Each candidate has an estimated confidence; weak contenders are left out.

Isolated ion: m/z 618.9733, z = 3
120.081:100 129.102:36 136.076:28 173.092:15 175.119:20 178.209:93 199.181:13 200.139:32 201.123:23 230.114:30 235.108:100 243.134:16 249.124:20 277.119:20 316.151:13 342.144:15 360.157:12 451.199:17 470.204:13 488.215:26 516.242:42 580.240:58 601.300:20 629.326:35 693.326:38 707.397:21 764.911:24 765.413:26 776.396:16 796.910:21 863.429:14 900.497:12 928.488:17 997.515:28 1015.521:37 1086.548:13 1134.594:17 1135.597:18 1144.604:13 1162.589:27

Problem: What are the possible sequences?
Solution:
  DFDLRPIASFLEEM(ox)R (secure, 99%)

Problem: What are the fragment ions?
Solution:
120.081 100 F immonium
129.102 36 n/a
136.076 28 n/a
173.092 15 n/a
175.119 20 y1
178.209 93 n/a
199.181 13 n/a
200.139 32 n/a
201.123 23 n/a
230.114 30 n/a
235.108 100 a2
243.134 16 int. LE
249.124 20 n/a
277.119 20 n/a
316.151 13 n/a
342.144 15 n/a
360.157 12 n/a
451.199 17 y3
470.204 13 n/a
488.215 26 n/a
516.242 42 y4-CH4SO
580.240 58 y4
601.300 20 n/a
629.326 35 y5-CH4SO
693.326 38 y5
707.397 21 n/a
764.911 24 y13-CH4SO²⁺
765.413 26 y13-CH4SO²⁺ isotope
776.396 16 y6-CH4SO
796.910 21 y13²⁺
863.429 14 y7-CH4SO
900.497 12 a8
928.488 17 b8
997.515 28 b9-H2O
1015.521 37 b9
1086.548 13 n/a
1134.594 17 a10
1135.597 18 a10 isotope
1144.604 13 y10-CH4SO
1162.589 27 b10

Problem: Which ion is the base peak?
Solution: At m/z 235.108: a2, corresponding to the first 2 residues (DF), charge 1+, minus CO.

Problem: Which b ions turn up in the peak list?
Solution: b8, b9 and b10.